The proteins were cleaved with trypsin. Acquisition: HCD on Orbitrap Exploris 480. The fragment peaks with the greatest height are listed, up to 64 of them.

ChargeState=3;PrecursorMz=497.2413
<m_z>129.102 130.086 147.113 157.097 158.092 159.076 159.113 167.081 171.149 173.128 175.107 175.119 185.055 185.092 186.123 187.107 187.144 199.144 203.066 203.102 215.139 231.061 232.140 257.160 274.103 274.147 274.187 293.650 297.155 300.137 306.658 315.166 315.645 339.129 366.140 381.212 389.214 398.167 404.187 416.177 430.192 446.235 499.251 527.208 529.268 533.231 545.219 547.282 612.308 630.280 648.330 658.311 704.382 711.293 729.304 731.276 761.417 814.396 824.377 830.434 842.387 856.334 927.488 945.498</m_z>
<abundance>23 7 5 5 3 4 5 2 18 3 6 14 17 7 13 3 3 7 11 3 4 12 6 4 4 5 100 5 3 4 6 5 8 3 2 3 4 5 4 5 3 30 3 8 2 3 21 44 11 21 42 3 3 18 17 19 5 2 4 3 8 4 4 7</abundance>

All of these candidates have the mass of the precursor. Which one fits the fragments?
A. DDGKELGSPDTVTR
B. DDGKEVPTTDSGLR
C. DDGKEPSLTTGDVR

Candidate C.

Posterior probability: 99%
Labelled peaks:
internal PS-CO	157.097
y1-NH3	158.092
internal TG	159.076
internal PS-H2O	167.081
internal TT-CO	175.107
y1	175.119
internal PS	185.092
internal GK	186.123
internal LT-CO	187.144
a2	203.066
internal TT	203.102
internal LT	215.139
b2	231.061
y2-NH3	257.160
internal TGD	274.103
y5++	274.147
y2	274.187
internal GKE-H2O	297.155
internal GKE	315.166
y7++	381.212
y3	389.214
b4-H2O	398.167
b4	416.177
internal DGKE	430.192
y4	446.235
b5-H2O	527.208
y5-H2O	529.268
b5	545.219
y5	547.282
y6	648.330
b7-H2O	711.293
b7	729.304
y7	761.417
a8	814.396
b8-H2O	824.377
y8-H2O	830.434
b8	842.387
y9-H2O	927.488
y9	945.498